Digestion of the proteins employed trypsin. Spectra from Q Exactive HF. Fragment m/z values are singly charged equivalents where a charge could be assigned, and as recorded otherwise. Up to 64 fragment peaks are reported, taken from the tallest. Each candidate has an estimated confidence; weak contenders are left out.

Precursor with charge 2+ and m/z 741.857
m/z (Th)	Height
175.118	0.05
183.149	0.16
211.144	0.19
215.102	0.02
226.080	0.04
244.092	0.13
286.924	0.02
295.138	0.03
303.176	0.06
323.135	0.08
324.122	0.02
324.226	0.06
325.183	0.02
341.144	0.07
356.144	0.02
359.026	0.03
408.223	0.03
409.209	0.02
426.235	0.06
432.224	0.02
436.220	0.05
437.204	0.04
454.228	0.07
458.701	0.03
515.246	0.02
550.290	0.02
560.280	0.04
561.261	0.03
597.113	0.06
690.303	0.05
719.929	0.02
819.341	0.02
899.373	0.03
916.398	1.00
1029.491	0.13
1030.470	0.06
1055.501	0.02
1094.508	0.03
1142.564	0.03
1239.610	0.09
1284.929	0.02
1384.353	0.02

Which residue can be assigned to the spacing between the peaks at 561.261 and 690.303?
The match is glutamate (E): gap 129.042, residue mass 129.043.

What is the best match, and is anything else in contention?
ENPLLPEEEEQR (secure)

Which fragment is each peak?
y1 175.118
y2 303.176
y4 561.261
y5 690.303
y6 819.341
y7 916.398
y7²⁺ 458.701
y8²⁺ 515.246
y9 1142.564
y10 1239.610
b2 244.092
b3 341.144
b4 454.228
y7-NH3 899.373
b2-H2O 226.080
b3-H2O 323.135
b3-NH3 324.122
b4-H2O 436.220
b4-NH3 437.204
b5-NH3 550.290
a4 426.235
internal PL-CO 183.149
internal PL 211.144
internal PLL 324.226
internal NPL 325.183
internal PEE 356.144

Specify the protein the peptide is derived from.
Eukaryotic translation initiation factor 4 gamma 2 (EIF4G2, P78344), residues 189 to 200.

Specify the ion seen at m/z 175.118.
At m/z 175.118 the ion is y1, which denotes the last residue (R), charge 1+.